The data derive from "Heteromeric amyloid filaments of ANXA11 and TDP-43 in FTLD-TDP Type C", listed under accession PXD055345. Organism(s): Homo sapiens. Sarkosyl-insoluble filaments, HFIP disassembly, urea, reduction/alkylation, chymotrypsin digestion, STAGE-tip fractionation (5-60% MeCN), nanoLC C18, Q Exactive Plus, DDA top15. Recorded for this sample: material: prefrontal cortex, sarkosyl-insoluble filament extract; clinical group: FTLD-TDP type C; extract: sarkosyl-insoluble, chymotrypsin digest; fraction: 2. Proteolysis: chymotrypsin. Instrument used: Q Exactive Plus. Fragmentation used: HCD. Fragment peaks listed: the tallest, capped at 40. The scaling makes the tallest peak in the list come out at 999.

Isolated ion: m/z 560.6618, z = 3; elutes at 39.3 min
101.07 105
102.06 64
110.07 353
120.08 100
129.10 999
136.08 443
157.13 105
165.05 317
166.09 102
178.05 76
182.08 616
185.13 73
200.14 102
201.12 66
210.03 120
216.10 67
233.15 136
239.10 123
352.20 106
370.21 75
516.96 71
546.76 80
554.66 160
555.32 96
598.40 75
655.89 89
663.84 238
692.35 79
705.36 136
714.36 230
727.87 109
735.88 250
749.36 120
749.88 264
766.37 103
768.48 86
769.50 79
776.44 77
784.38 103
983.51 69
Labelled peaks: 233.15: y2, 370.21: y3, 784.38: y7, 983.51: y9, 776.44: y14++, 129.10: b2++, 598.40: b5, 655.89: b12++, 352.20: y3-H2O, 766.37: y7-H2O, 554.66: precursor-H2O+++, 102.06: imm. E, 110.07: imm. H
Ranked matches:
1) KKEVIVAKDEVAHTL, probability 99%
PTMs: none; Share of listed intensity explained: 36%; Cleavages seen: 7 of 14; Taxon: Homo sapiens; Measured neutral mass: 1678.964 Da; Order not fixed by the main ion series: E3-I5, A7-K8, D9-A12, T14-L15